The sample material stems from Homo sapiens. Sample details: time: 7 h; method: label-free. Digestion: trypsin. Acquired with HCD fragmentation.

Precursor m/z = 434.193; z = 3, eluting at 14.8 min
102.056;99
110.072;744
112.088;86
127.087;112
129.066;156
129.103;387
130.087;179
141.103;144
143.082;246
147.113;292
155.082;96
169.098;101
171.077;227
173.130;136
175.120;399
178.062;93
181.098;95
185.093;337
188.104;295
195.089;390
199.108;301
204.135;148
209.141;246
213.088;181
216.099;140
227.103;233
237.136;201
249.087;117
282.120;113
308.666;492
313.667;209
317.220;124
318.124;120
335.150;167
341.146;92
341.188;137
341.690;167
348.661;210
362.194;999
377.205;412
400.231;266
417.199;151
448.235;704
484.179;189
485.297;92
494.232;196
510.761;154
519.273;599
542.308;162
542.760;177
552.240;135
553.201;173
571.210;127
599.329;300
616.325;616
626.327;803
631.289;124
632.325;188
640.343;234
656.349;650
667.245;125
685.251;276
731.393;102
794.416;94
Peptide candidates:
* GHSSDSNPAIC[Carbamidomethyl]R: 0.99
Calculated mass: 1299.5626 Da
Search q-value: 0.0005
From protein: RRP12-like protein (RRP12, Q5JTH9)
Position in protein: 21-32
Observed mass: 1299.557 Da
Order taken from the database: G1-H2, S4-D5
Fragment ions: imm(H) = 110.072, imm(R-NH3) = 112.088, y1 = 175.120, b2 = 195.089, b3 = 282.120, y5 2+ = 308.666, y2-NH3 = 318.124, y2 = 335.150, y3 = 448.235, b5 = 484.179, y4 = 519.273, b6-H2O = 553.201, b6 = 571.210, y5 = 616.325, b7-H2O = 667.245, b7 = 685.251
Another precursor seems to contribute: HVAEDLGK (2+, m/z 434.73): y1 = 147.113, y2 = 204.135, b2 = 237.136, y3 = 317.220, b5 = 552.240, y6 = 632.325, y7 = 731.393